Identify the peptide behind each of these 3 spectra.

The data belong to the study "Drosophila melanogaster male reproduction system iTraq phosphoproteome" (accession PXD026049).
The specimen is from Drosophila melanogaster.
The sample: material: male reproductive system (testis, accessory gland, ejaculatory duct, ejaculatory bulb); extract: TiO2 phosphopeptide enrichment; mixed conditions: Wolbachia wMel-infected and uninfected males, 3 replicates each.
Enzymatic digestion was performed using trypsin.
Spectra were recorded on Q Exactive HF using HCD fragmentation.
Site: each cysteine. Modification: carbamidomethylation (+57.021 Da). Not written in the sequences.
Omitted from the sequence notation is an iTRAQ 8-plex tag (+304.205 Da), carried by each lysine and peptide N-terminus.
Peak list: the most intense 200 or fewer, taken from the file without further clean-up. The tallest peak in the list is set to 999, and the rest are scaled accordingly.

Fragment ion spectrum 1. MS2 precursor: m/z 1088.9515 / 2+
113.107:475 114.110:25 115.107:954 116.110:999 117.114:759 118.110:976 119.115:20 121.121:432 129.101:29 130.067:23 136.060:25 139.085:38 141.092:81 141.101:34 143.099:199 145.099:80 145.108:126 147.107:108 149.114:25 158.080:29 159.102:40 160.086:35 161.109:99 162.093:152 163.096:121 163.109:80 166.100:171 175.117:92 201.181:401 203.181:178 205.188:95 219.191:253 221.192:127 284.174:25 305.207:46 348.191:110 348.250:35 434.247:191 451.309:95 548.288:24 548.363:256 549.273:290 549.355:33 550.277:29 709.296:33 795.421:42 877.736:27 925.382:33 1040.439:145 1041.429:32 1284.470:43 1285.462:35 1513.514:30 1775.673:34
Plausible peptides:
#1 EDCFS[+79.9663]DEDSCPK 85%
#2 EDCFSDEDS[+79.9663]CPK 5%
The fragments leave the site open.
Explained intensity: 63%
Order not fixed by the main ion series: C3-D8, S9-C10, P11-K12
Explained peaks for the leading candidate: y2 at 548.363 | y4 at 795.421 | b1 at 434.247 | b2 at 549.273 | b6-H3PO4 at 1040.439 | reporter ion at 113.107 | reporter ion at 114.110 | reporter ion at 115.107 | reporter ion at 116.110 | reporter ion at 117.114 | reporter ion at 118.110 | reporter ion at 119.115 | reporter ion at 121.121 | b2 isotope at 550.277

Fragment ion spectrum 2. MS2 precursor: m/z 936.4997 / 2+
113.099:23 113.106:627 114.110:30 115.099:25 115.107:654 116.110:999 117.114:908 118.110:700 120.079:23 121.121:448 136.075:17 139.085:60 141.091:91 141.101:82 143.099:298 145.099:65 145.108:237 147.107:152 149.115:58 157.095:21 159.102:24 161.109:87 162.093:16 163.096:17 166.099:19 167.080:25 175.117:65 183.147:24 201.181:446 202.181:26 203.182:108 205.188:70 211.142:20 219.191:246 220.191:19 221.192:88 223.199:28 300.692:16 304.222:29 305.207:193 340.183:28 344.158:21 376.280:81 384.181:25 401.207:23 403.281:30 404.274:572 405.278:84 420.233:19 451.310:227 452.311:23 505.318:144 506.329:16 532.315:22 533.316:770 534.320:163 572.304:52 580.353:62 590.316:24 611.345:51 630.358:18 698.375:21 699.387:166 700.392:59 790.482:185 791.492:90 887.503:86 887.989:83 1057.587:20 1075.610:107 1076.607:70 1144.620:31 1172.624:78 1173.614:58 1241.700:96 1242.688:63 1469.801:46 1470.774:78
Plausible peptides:
#1 VEPS[+79.9663]PSTPLEK 98%
Explained intensity: 69%
Organism: Drosophila melanogaster
Order not fixed by the main ion series: P3-S4, P5-T7, P8-L9
Explained peaks: y1 at 451.310 | y2 at 580.353 | y4 at 790.482 | y7 at 1075.610 | b1 at 404.274 | b2 at 533.316 | b4-H3PO4 at 699.387 | a1 at 376.280 | a2 at 505.318 | precursor-H3PO4++ at 887.503 | int. PLE at 340.183 | cleaved tag at 305.207 | reporter ion at 113.106 | reporter ion at 114.110 | reporter ion at 115.107 | reporter ion at 116.110 | reporter ion at 117.114 | reporter ion at 118.110 | reporter ion at 121.121 | b1 isotope at 405.278 | y1 isotope at 452.311 | b2 isotope at 534.320 | b4-H3PO4 isotope at 700.392 | y4 isotope at 791.492 | y7 isotope at 1076.607

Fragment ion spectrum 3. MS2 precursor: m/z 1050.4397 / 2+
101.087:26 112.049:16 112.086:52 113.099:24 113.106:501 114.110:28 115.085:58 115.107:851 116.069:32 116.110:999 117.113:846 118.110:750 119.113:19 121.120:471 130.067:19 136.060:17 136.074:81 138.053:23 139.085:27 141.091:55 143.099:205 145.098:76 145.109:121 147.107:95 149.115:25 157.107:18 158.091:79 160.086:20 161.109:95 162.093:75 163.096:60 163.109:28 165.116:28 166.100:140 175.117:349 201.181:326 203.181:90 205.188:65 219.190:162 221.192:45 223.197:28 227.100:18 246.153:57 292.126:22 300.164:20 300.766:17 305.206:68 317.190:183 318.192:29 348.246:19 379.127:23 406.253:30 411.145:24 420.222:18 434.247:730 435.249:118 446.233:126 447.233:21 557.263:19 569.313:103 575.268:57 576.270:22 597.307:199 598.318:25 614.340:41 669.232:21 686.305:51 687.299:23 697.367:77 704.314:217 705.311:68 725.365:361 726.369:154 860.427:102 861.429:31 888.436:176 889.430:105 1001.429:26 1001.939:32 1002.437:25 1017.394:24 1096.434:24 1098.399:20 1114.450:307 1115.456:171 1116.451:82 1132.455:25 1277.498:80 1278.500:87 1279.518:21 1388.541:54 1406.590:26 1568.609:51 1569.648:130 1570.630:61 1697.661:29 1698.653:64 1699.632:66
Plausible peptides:
#1 EYQYPES[+79.9663]DEEEAAR 99%
Explained intensity: 75%
Organism: Drosophila melanogaster
Order not fixed by the main ion series: P5-D8
Explained peaks: y1 at 175.117 | y2 at 246.153 | y3 at 317.190 | y4 at 446.233 | y5 at 575.268 | y6 at 704.314 | b1 at 434.247 | b2 at 597.307 | b3 at 725.365 | b4 at 888.436 | y1-H2O at 157.107 | y1-NH3 at 158.091 | y3-NH3 at 300.164 | y5-H2O at 557.263 | y6-H2O at 686.305 | y6-NH3 at 687.299 | y9-H3PO4 at 1017.394 | y10-H3PO4 at 1114.450 | y11-H3PO4 at 1277.498 | y13-H3PO4 at 1568.609 | a1 at 406.253 | a2 at 569.313 | a3 at 697.367 | precursor-H3PO4++ at 1001.429 | int. PE at 227.100 | int. YQ at 292.126 | Imm-R-NH3 at 112.086 | Imm-Y at 136.074 | reporter ion at 113.106 | reporter ion at 114.110 | reporter ion at 115.107 | reporter ion at 116.110 | reporter ion at 117.113 | reporter ion at 118.110 | reporter ion at 119.113 | reporter ion at 121.120 | y3 isotope at 318.192 | b1 isotope at 435.249 | y4 isotope at 447.233 | y5 isotope at 576.270 | y6 isotope at 705.311 | b3 isotope at 726.369 | precursor-H3PO4++ isotope at 1001.939 | precursor-H3PO4++ 2nd isotope at 1002.437 | y10-H3PO4 isotope at 1115.456 | y10-H3PO4 2nd isotope at 1116.451 | y11-H3PO4 isotope at 1278.500